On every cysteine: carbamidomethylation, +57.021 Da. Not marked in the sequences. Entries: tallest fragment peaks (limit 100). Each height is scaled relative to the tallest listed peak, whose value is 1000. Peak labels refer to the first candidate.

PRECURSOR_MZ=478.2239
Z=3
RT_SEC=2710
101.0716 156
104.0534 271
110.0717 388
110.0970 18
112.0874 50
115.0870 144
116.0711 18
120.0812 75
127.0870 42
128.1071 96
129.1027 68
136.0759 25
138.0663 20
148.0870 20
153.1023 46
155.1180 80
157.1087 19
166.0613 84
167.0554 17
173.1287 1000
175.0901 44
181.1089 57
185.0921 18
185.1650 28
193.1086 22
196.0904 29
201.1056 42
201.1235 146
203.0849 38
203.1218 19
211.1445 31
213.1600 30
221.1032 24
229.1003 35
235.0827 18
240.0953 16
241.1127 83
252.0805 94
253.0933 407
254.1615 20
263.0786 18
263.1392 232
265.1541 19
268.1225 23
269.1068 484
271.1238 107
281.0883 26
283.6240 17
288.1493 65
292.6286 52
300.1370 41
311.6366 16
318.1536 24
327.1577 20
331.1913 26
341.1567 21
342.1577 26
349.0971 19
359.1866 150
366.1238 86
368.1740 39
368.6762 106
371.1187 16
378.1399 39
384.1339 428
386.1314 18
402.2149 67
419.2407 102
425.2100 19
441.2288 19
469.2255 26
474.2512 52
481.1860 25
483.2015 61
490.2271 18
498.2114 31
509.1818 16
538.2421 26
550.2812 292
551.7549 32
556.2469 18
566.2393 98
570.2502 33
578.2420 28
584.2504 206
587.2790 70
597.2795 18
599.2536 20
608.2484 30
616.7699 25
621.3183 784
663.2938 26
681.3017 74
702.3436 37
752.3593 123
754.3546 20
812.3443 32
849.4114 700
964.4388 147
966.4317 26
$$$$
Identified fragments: y2 +PF (263.1392) | y3 +R (419.2407) | y4 +M (550.2812) | y5 +A (621.3183) | y6 +M (752.3593) | y7 +P (849.4114) | y7++ (425.2100) | y8 +D (964.4388) | y10++ +MH (616.7699) | b2 +TV (201.1235) | b4 +MH (469.2255) | b5 +D (584.2504) | b5++ (292.6286) | b6 +P (681.3017) | b6++ (341.1567) | b7 +M (812.3443) | y3-NH3 (402.2149) | y6-NH3++ (368.1740) | b5-H2O (566.2393) | b5-H2O++ (283.6240) | b6-H2O (663.2938) | a2 (173.1287) | a4 (441.2288) | int(MA-CO) (175.0901) | int(PM-CO) (201.1056) | int(MA) (203.0849) | int(PM) (229.1003) | int(MH-CO) (241.1127) | int(HD) (253.0933) | int(RP) (254.1615) | int(MH) (269.1068) | int(MR) (288.1493) | int(PMA) (300.1370) | int(AMR) (359.1866) | int(MHD) (384.1339) | int(MHDP) (481.1860) | int(VMHD) (483.2015) | int(MAMR) (490.2271) | int(PMAMR) (587.2790) | imm(M) (104.0534) | imm(H) (110.0717) | imm(R-NH3) (112.0874) | imm(F) (120.0812)
Assignment: TVMHDPMAMRPF - 99%
Formula: C62H97N17O16S3 | Monoisotopic mass: 1431.6461 Da | Mass error: +2.6 ppm | Matched intensity: 76% | Bond coverage: 8 of 11 | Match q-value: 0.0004 | Precursor neutral mass: 1431.650 Da | Specificity: one end was not made by the enzyme

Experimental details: The proteins were cleaved with trypsin. The fragmentation method was HCD.